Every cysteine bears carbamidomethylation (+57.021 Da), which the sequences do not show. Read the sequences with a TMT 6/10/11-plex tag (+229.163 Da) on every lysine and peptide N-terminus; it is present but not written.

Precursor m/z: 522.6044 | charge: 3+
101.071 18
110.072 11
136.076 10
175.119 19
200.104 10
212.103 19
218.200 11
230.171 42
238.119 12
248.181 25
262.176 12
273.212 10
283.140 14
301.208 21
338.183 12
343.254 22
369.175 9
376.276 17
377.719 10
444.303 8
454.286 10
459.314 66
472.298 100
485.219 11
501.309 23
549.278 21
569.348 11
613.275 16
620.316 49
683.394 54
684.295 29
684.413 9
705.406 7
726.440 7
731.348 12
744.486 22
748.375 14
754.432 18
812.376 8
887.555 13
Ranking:
1. LEPNAQAQM(+15.99)YR (firm)
Theoretical neutral mass: 1564.7871 Da
Error: +2.7 ppm
Bond coverage: 9 of 10
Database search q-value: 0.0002
From protein: AP-2 complex subunit alpha (Ap2a1, A0A8I6A4J2)
Protein positions: 985-995
Observed mass: 1564.791 Da
Order taken from the database: Q6-A7
Annotation: 472.298 b2; 683.394 b4; 620.316 y5-CH4SO; 230.171 intact tag; 343.254 b1; 549.278 y4-CH4SO; 175.119 y1; 101.071 Imm-Q; 754.432 b5; 613.275 y4; 748.375 y6-CH4SO; 283.140 internal-PNA; 338.183 y2; 569.348 b3; 485.219 y3; 454.286 b2-H2O; 136.076 Imm-Y; 812.376 y6; 444.303 a2; 726.440 a5

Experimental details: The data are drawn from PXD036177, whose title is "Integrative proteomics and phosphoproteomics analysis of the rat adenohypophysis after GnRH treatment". The sample under study is from Rattus norvegicus. The protein sample was treated with trypsin for digestion. The measurements used Q Exactive HF as the mass spectrometer and HCD for fragmentation.